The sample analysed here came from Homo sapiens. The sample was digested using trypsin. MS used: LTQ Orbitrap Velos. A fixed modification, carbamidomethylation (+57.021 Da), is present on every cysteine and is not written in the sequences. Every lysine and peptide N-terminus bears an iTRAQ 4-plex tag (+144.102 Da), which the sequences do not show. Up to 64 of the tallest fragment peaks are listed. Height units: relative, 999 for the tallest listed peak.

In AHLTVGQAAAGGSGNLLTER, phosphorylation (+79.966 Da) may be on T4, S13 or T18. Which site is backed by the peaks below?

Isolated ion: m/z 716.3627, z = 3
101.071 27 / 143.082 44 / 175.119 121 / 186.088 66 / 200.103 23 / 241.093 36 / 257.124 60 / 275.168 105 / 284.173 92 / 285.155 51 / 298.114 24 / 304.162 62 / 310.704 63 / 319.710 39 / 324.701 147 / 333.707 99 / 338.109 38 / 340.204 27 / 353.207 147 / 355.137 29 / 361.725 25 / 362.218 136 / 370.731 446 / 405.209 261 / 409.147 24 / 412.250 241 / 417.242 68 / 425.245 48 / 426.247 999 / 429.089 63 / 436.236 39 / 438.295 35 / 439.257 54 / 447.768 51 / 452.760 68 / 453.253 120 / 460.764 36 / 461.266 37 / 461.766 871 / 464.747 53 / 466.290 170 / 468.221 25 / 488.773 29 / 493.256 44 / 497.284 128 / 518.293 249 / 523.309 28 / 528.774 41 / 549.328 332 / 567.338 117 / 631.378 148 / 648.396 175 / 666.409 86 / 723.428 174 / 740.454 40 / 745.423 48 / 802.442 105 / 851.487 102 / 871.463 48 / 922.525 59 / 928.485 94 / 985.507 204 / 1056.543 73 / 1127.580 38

The evidence from y(3) at 405.209, y(4) at 518.293 and y(5) at 631.378 fits S13 and not T18. Modification at S13 explains b(7)²⁺ at 426.247, b(8)²⁺ at 461.766 and b(6) at 723.428; modification at T4 does not. S13 bears the modification, and the peptide is AHLTVGQAAAGGS(+79.97)GNLLTER.

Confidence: very high, 99%
Fragment ions: 175.119 y(1) +R; 304.162 y(2) +E; 405.209 y(3) +T; 518.293 y(4) +L; 631.378 y(5) +L; 745.423 y(6) +N; 802.442 y(7) +G; 353.207 b(2) +AH; 466.290 b(3) +L; 567.338 b(4) +T; 284.173 b(4)²⁺; 666.409 b(5) +V; 333.707 b(5)²⁺; 723.428 b(6) +G; 362.218 b(6)²⁺; 851.487 b(7) +Q; 426.247 b(7)²⁺; 922.525 b(8) +A; 461.766 b(8)²⁺; 497.284 b(9)²⁺ +A; 871.463 y(8)-H3PO4; 436.236 y(8)-H3PO4²⁺; 928.485 y(9)-H3PO4; 464.747 y(9)-H3PO4²⁺; 985.507 y(10)-H3PO4; 493.256 y(10)-H3PO4²⁺; 1056.543 y(11)-H3PO4; 528.774 y(11)-H3PO4²⁺; 1127.580 y(12)-H3PO4; 549.328 b(4)-H2O; 275.168 b(4)-H2O²⁺; 648.396 b(5)-H2O; 324.701 b(5)-H2O²⁺; 417.242 b(7)-H2O²⁺; 452.760 b(8)-H2O²⁺; 453.253 b(8)-NH3²⁺; 488.773 b(9)-NH3²⁺; 438.295 a(3); 143.082 internal AA; 186.088 internal GQ; 200.103 internal QA; 257.124 internal GQA; 285.155 internal VGQ; 101.071 Q immonium